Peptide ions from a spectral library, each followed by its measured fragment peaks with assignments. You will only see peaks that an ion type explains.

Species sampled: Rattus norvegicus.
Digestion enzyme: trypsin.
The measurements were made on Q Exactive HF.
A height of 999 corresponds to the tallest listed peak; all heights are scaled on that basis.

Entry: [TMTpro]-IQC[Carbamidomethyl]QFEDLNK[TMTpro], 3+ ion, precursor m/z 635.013
120.0807|496 [imm. F]
227.0663|27 [ED-H2O internal]
245.0770|37 [ED internal]
249.1233|37 [FE-CO internal]
277.1183|67 [FE internal]
289.0965|146 [QC[Carbamidomethyl] internal]
305.2145|207 [tag ion]
390.3037|105 [a1]
392.1455|87 [FED internal]
418.2985|602 [b1]
451.3198|419 [y1]
518.3618|38 [a2]
546.3572|999 [b2]
548.3359|80 [y2-NH3]
565.3627|587 [y2]
678.3925|86 [a3]
678.4464|167 [y3]
689.3604|23 [b3-NH3]
706.3875|414 [b3]
776.4473|31 [y4-NH3]
793.4730|229 [y4]
806.4512|102 [a4]
817.4186|20 [b4-NH3]
834.4457|504 [b4]
904.5068|25 [y5-H2O]
905.4958|28 [y5-NH3]
922.5161|113 [y5]
953.5197|36 [a5]
981.5131|127 [b5]
1069.5858|42 [y6]
1110.5519|22 [b6]
1208.5615|19 [b7-NH3]
1225.5844|151 [b7]
Certainty: 99%

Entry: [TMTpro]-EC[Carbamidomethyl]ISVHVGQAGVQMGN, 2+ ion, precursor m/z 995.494
110.0711|91 [imm. H]
173.0554|47 [y2-NH3]
190.0820|99 [y2]
228.1340|69 [VQ internal]
260.1059|51 [QM internal]
285.1554|103 [VGQ internal]
321.1224|74 [y3]
356.1924|63 [VGQA internal]
431.1698|111 [y4-H2O]
449.1812|80 [y4]
794.4034|134 [b4]
826.4307|104 [b13-H2O^2+]
826.9223|47 [b13-NH3^2+]
865.4754|123 [a5]
875.4619|54 [b5-H2O]
893.4706|246 [b5]
1002.5350|417 [a6]
1012.5189|84 [b6-H2O]
1030.5299|915 [b6]
1097.5148|69 [y11]
1101.6031|185 [a7]
1129.5980|468 [b7]
1186.6205|247 [b8]
1286.6832|128 [a9]
1296.6681|147 [b9-H2O]
1314.6781|540 [b9]
1367.7036|115 [b10-H2O]
1385.7148|354 [b10]
1424.7209|279 [b11-H2O]
1442.7367|999 [b11]
1513.8098|384 [a12]
1523.7935|144 [b12-H2O]
1541.8051|620 [b12]
1641.8673|100 [a13]
1669.8624|578 [b13]
1857.9264|50 [b15]
Certainty: 99%

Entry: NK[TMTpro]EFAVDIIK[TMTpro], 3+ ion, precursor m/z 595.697
120.0807|705 [imm. F]
143.1179|73 [AV-CO internal]
171.1127|46 [AV internal]
191.1179|74 [FA-CO internal]
215.1026|33 [VD internal]
219.1128|113 [FA internal]
249.1234|67 [EF-CO internal]
277.1183|55 [EF internal]
286.1398|92 [AVD internal]
305.2145|221 [tag ion]
330.1447|33 [EFA-H2O internal]
348.1553|33 [EFA internal]
433.2079|56 [FAVD internal]
438.7486|46 [b5-H2O^2+]
451.3199|999 [y1]
519.3575|32 [a2]
530.3259|84 [b2-NH3]
547.3528|734 [b2]
562.3516|114 [K[TMTpro]E internal]
564.4041|965 [y2]
648.4006|50 [a3]
659.3687|58 [b3-NH3]
676.3951|949 [b3]
677.4882|265 [y3]
709.4205|55 [K[TMTpro]EF internal]
780.4601|34 [K[TMTpro]EFA internal]
792.5150|484 [y4]
795.4684|88 [a4]
806.4372|42 [b4-NH3]
823.4634|249 [b4]
866.5054|83 [a5]
877.4715|62 [b5-NH3]
891.5834|145 [y5]
894.5005|268 [b5]
962.6216|80 [y6]
993.5688|42 [b6]
1108.5963|130 [b7]
Certainty: 99%